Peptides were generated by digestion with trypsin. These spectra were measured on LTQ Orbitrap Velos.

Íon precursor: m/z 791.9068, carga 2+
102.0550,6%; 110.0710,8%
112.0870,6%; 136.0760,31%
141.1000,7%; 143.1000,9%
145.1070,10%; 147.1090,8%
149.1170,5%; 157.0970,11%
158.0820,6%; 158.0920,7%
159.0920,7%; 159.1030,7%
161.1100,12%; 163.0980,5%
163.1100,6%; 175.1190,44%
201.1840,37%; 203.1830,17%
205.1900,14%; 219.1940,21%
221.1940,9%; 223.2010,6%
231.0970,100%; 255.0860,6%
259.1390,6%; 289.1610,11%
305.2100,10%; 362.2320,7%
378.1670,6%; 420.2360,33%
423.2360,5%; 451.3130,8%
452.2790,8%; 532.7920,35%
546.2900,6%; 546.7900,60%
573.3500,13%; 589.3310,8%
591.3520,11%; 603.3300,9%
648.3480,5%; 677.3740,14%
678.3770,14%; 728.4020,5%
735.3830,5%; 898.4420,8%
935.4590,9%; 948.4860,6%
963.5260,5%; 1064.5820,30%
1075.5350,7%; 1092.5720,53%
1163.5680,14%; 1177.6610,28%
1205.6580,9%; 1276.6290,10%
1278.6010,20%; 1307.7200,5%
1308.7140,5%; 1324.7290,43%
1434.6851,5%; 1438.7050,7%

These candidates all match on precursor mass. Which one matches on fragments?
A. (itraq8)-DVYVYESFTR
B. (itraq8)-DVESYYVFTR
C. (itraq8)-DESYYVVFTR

It's B: (itraq8)-DVESYYVFTR. b and y ions with a match: 4 for A, 8 for B and 4 for C.

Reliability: very strong, 99%
Explained peaks:
m/z 102.0550: Imm-E
m/z 112.0870: Imm-R-NH3
m/z 136.0760: Imm-Y
m/z 158.0920: y1-NH3
m/z 175.1190: y1
m/z 259.1390: y2-NH3
m/z 305.2100: whole tag
m/z 420.2360: b1
m/z 423.2360: y3
m/z 648.3480: b3
m/z 735.3830: b4
m/z 898.4420: b5
m/z 935.4590: y7
m/z 1163.5680: y9